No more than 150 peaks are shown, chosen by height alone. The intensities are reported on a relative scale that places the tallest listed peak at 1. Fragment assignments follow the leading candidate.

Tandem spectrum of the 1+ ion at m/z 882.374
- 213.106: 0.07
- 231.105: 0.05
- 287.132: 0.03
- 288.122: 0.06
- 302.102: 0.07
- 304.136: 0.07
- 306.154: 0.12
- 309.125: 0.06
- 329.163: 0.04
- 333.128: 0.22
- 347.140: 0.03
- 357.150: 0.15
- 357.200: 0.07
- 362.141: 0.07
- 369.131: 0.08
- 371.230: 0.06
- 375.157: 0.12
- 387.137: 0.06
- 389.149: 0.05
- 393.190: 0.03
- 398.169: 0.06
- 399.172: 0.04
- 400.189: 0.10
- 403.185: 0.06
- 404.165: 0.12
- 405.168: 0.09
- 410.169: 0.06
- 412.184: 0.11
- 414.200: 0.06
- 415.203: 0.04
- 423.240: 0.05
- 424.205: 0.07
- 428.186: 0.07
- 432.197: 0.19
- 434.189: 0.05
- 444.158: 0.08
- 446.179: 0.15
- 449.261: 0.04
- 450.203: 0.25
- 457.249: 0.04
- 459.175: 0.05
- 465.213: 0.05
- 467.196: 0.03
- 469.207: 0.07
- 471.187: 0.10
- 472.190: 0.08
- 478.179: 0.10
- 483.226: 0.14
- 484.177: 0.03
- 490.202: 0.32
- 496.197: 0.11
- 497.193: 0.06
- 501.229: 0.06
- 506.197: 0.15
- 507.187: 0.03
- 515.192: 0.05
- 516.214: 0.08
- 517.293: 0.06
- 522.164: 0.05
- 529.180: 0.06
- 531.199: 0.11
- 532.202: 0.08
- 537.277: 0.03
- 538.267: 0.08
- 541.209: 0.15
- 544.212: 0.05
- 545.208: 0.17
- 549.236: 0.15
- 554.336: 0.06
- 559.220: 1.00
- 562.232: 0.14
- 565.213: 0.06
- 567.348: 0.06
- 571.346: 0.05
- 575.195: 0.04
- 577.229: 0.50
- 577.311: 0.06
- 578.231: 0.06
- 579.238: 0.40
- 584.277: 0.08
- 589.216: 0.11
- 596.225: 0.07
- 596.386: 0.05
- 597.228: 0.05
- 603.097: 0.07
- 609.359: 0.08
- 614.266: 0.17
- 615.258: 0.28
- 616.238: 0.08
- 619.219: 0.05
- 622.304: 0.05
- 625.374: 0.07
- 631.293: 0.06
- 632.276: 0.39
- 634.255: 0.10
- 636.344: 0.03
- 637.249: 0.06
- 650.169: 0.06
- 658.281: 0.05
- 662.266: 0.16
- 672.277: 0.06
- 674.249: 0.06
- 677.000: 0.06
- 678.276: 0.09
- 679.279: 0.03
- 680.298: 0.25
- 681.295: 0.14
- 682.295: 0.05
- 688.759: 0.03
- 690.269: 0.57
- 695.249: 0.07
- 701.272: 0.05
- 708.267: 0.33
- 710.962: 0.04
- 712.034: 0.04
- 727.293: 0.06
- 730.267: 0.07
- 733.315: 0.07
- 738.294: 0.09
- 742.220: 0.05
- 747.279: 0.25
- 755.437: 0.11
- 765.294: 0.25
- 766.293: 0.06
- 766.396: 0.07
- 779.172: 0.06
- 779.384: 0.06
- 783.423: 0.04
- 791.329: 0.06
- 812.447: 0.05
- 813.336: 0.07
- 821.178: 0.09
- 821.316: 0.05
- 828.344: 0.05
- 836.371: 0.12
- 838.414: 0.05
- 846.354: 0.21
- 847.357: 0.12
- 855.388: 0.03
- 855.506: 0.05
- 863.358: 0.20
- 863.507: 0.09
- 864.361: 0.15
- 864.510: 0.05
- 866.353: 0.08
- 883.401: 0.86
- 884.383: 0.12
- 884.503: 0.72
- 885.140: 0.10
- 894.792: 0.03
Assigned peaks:
* 288.12 = int. TEG
* 304.14 = b3+
* 306.15 = y3+
* 333.13 = int. GSMG
* 362.14 = int. MTE
* 375.16 = y4-H2O+
* 393.19 = y4+
* 432.20 = y5-H2O+
* 450.20 = y5+
* 490.20 = b5+
* 549.24 = a6+
* 559.22 = b6-H2O+
* 577.23 = b6+
* 578.23 = b6+ iso1
* 579.24 = y6+
* 662.27 = y7-H2O+
* 680.30 = y7+
* 681.30 = y7+ iso1
* 682.30 = y7+ iso2
* 690.27 = b7-H2O+
* 708.27 = b7+
* 747.28 = b8-H2O+
* 765.29 = b8+
* 766.29 = b8+ iso1
Peptide matches:
1) AMTEGSMGV (99%)
Chemical formula: C34H59N9O14S2
Bonds covered: 7 of 8
Protein: Transforming acidic coiled-coil-containing protein 1 (TACC1, O75410)
Order not fixed by the main ion series: A1-M2

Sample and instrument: The sample derives from Homo sapiens. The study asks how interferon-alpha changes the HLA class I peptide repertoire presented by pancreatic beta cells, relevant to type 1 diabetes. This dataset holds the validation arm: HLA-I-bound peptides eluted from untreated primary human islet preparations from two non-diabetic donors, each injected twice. Recorded for this sample: material: pancreatic islets; clinical group: non-diabetic donor; treatment: none (untreated); extract: HLA class I-bound peptides (W6/32 immunoprecipitation). The peptides were measured without protease digestion. The data come from timsTOF SCP.